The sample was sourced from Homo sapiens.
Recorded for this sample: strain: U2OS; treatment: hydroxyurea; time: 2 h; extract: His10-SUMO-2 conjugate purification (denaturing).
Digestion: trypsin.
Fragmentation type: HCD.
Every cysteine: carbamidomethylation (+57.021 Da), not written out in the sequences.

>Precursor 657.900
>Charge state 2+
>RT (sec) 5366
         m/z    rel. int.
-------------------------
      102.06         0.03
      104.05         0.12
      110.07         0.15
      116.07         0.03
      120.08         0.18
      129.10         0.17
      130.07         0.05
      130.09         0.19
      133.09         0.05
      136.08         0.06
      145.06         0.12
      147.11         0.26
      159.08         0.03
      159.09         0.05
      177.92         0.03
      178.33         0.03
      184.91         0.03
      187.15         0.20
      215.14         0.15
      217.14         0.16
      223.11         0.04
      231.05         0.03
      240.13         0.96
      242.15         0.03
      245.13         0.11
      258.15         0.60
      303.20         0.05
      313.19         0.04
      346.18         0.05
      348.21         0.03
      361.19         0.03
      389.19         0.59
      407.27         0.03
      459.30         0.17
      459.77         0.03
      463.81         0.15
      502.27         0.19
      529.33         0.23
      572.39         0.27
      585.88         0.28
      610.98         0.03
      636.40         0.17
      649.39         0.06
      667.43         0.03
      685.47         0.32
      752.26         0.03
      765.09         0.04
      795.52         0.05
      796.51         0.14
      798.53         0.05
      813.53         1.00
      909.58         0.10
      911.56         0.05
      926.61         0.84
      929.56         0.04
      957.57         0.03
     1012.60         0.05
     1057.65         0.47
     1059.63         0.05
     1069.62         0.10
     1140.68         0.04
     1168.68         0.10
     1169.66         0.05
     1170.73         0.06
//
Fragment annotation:
147.11	y1
303.20	y3
459.30	y4
572.39	y5
685.47	y6
813.53	y7
407.27	y7^2
926.61	y8
463.81	y8^2
1057.65	y9
529.33	y9^2
1170.73	y10
585.88	y10^2
145.06	b1
258.15	b2
389.19	b3
502.27	b4
1012.60	b8
1069.62	b9
1168.68	b10
129.10	y1-18
130.09	y1-17
796.51	y7-17
909.58	y8-17
240.13	b2-18
361.19	a3
649.39	prec-17^2
217.14	int. LM-28
242.15	int. IQ
245.13	int. LM
104.05	immonium M
Interpretation: (carb)-TLMIQLLRGVK [secure, 99%]
Mods: carbamylation on the N-terminus
Calculated monoisotopic mass: 1313.7853 Da
Share of listed intensity explained: 80%
Measured neutral mass: 1313.785 Da
Stretches of unproven order: none